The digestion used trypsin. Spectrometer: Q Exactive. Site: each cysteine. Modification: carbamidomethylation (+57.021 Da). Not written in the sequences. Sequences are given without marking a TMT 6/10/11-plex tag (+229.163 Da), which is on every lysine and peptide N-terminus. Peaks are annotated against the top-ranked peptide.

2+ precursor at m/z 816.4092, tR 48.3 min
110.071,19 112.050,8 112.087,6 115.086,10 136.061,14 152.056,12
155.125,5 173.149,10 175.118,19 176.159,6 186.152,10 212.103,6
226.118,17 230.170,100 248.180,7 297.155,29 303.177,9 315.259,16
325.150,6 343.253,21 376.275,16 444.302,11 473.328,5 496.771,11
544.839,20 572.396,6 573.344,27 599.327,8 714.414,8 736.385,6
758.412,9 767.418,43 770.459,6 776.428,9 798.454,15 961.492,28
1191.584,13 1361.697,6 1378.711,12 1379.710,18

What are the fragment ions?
{"y1": 175.118, "y2": 303.177, "b1": 343.253, "b2": 444.302, "b3": 573.344, "b5": 798.454, "b7++": 496.771, "y6-H3PO4": 599.327, "y7-H3PO4": 736.385, "y9-H3PO4": 961.492, "y11-H3PO4": 1191.584, "a1": 315.259, "a5": 770.459, "prec-H3PO4++": 767.418, "int. PQ": 226.118, "imm H": 110.071, "imm R-NH3": 112.087, "whole tag": 230.170}

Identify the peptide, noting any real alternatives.
#1 LTEPQHGLGS(+79.97)QR 0.99

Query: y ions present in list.
y1 and y2.

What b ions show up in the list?
b1, b2, b3, b5 and b7.